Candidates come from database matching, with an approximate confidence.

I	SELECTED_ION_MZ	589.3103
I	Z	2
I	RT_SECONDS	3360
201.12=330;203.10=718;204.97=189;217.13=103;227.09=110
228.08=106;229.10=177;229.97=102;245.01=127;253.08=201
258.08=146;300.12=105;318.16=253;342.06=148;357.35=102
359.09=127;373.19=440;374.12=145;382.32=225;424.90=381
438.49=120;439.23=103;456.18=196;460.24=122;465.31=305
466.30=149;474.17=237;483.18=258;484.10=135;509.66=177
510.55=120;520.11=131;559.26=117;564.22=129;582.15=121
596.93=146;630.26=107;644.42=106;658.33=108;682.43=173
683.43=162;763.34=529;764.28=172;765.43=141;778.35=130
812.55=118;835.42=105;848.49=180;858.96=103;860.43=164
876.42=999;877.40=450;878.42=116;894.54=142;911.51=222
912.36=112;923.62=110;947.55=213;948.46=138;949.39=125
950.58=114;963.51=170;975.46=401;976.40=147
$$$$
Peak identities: 203.10: y2; 658.33: y6; 860.43: y8; 204.97: b2; 318.16: b3; 520.11: b5; 763.34: b7; 876.42: b8; 975.46: b9; 300.12: b3-H2O; 630.26: b6-H2O; 764.28: b7 13C; 877.40: b8 13C; 976.40: b9 13C
Proposed sequence: M(ox)GLSDKDIVAL [almost certain]
Error: +0.0 ppm
Share of listed intensity explained: 36%
Backbone bonds with an ion: 6 of 10
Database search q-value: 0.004

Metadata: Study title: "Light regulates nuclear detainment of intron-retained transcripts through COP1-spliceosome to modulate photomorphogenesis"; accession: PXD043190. The sample was taken from Arabidopsis thaliana. The sample: genotype: DCS6 overexpression (YFP tag); treatment: immunoprecipitation bait DCS6 (YFP tag). enzyme=trypsin. The peptide ions were fragmented by HCD; the mass spectrometer was Orbitrap Fusion. MS2 resolution: low (0.5 m/z tolerance).